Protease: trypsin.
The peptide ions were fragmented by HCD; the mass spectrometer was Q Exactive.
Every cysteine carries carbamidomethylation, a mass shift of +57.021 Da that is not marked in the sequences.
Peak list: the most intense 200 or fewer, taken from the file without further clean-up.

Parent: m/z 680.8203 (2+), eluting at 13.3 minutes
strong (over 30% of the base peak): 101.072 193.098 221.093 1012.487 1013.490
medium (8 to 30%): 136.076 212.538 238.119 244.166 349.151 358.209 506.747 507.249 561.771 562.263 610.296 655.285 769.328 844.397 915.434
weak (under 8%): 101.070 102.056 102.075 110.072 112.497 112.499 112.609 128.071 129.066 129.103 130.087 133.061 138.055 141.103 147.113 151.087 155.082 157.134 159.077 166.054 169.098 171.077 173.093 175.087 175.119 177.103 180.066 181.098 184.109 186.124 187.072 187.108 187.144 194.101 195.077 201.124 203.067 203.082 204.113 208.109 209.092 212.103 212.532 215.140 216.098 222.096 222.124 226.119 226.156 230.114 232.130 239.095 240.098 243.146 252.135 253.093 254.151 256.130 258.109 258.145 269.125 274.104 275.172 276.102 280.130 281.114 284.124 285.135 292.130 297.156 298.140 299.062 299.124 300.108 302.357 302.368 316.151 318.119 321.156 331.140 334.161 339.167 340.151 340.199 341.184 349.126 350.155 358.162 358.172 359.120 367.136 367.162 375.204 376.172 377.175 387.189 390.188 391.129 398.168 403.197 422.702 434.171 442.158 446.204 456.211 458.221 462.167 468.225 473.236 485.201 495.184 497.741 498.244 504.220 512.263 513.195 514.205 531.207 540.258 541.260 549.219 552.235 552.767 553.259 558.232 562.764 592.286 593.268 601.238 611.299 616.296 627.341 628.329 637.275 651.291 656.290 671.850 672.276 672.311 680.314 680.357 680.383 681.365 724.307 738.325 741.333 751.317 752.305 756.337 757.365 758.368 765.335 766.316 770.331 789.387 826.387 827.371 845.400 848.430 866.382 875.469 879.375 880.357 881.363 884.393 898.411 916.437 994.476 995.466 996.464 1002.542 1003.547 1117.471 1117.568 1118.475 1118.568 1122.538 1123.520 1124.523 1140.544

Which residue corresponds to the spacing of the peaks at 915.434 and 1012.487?
Subtraction gives 97.053, which matches the residue mass of proline (P) (97.053).

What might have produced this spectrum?
1) GYQPASFHDNPK - secure, 99%

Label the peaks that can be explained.
147.113  y1+
244.166  y2+
358.209  y3+
473.236  y4+
610.296  y5+
757.365  y6+
844.397  y7+
422.702  y7++
915.434  y8+
458.221  y8++
1012.487  y9+
506.747  y9++
1140.544  y10+
221.093  b2+
349.151  b3+
446.204  b4+
1117.471  b10+
129.103  y1-H2O+
130.087  y1-NH3+
226.156  y2-H2O+
340.199  y3-H2O+
341.184  y3-NH3+
456.211  y4-NH3+
592.286  y5-H2O+
593.268  y5-NH3+
826.387  y7-H2O+
827.371  y7-NH3+
898.411  y8-NH3+
994.476  y9-H2O+
995.466  y9-NH3+
497.741  y9-H2O++
1122.538  y10-H2O+
1123.520  y10-NH3+
561.771  y10-H2O++
562.263  y10-NH3++
203.082  b2-H2O+
331.140  b3-H2O+
193.098  a2+
321.156  a3+
672.311  p-NH3++
141.103  int. PA-CO
159.077  int. AS
169.098  int. PA
184.109  int. NP-CO
212.103  int. NP
226.119  int. QP
238.119  int. PAS-H2O
253.093  int. HD
256.130  int. PAS
285.135  int. FH
292.130  int. YQ
297.156  int. QPA
367.136  int. HDN
403.197  int. PASF
514.205  int. FHDN
540.258  int. PASFH
655.285  int. PASFHD
101.072  imm Q
110.072  imm H
136.076  imm Y
102.075  imm Q isotope
194.101  a2+ isotope
222.096  b2+ isotope
350.155  b3+ isotope
498.244  y9-H2O++ isotope
507.249  y9++ isotope
541.260  int. PASFH isotope
562.764  y10-NH3++ isotope
611.299  y5+ isotope
656.290  int. PASFHD isotope
758.368  y6+ isotope
845.400  y7+ isotope
916.437  y8+ isotope
996.464  y9-NH3+ isotope
1013.490  y9+ isotope
1118.475  b10+ isotope
1124.523  y10-NH3+ isotope